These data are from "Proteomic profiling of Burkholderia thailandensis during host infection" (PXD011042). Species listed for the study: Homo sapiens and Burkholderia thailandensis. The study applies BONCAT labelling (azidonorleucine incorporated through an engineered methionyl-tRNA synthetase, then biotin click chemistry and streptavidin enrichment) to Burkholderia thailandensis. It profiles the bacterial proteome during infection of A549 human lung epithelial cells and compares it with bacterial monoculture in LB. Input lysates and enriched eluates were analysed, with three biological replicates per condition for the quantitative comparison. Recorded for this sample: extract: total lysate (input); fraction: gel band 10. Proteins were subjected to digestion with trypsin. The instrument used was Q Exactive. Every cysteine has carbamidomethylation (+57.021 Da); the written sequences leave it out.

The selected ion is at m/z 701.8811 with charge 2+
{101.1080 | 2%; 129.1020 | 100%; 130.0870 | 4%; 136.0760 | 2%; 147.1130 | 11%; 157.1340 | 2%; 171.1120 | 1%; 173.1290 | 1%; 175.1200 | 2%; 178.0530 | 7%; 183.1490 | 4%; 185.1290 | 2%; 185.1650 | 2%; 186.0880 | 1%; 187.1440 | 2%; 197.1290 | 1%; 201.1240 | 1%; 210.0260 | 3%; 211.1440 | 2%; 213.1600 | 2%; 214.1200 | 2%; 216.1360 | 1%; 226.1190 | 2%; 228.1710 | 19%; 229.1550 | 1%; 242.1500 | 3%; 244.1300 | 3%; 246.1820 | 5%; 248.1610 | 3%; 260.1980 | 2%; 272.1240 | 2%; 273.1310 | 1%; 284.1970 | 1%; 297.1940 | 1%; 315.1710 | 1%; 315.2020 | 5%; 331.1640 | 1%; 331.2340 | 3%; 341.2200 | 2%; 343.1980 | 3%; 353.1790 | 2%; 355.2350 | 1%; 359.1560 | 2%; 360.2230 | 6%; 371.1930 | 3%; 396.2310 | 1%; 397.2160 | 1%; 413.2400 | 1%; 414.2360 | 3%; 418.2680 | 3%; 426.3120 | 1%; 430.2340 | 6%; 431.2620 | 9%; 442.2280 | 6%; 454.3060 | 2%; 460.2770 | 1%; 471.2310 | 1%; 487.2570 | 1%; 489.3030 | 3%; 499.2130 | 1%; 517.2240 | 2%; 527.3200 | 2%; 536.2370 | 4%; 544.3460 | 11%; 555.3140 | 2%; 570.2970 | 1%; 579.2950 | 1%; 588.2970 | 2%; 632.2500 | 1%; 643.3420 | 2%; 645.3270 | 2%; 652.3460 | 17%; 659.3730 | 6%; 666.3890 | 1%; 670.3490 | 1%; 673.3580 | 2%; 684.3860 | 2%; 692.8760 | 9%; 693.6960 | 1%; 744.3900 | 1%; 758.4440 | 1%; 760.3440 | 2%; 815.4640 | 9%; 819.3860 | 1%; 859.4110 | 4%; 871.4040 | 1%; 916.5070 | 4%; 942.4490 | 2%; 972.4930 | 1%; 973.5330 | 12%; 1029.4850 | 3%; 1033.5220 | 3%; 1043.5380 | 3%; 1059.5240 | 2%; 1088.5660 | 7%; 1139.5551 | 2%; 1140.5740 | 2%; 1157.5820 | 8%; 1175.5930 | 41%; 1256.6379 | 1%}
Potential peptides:
  VKSDGTGVDIANVK	confident, 99%
Modified residues: none; Molecular formula: C59H103N17O22; Calculated monoisotopic mass: 1401.7464 Da; Intensity explained: 75%; Bond coverage: 13 of 13; From protein: Electron transfer flavoprotein subunit beta (C7S16_1612, A0AAW9D233); Species: Burkholderia thailandensis; Neutral mass: 1401.748 Da
Peak assignments: 101.1080 -> imm(K) | 129.1020 -> y1-H2O | 130.0870 -> y1-NH3 | 147.1130 -> y1 | 157.1340 -> int(IA-CO) | 185.1290 -> int(IA) | 186.0880 -> int(AN) | 211.1440 -> b2-NH3 | 214.1200 -> int(NV) | 216.1360 -> int(KS) | 228.1710 -> b2 | 229.1550 -> y2-NH3 | 246.1820 -> y2 | 272.1240 -> int(GVD) | 297.1940 -> b3-H2O | 315.2020 -> b3 | 331.1640 -> int(KSD) | 343.1980 -> y3-NH3 | 360.2230 -> y3 | 414.2360 -> y4-NH3 | 430.2340 -> b4 | 431.2620 -> y4 | 487.2570 -> b5 | 527.3200 -> y5-NH3 | 544.3460 -> y5 | 579.2950 -> b12++ | 588.2970 -> b6 | 643.3420 -> y13-H2O++ | 645.3270 -> b7 | 652.3460 -> y13++ | 659.3730 -> y6 | 692.8760 -> prec-H2O++ | 744.3900 -> b8 | 758.4440 -> y7 | 815.4640 -> y8 | 859.4110 -> b9 | 916.5070 -> y9 | 972.4930 -> b10 | 973.5330 -> y10 | 1043.5380 -> b11 | 1088.5660 -> y11 | 1157.5820 -> b12 | 1175.5930 -> y12 | 1256.6379 -> b13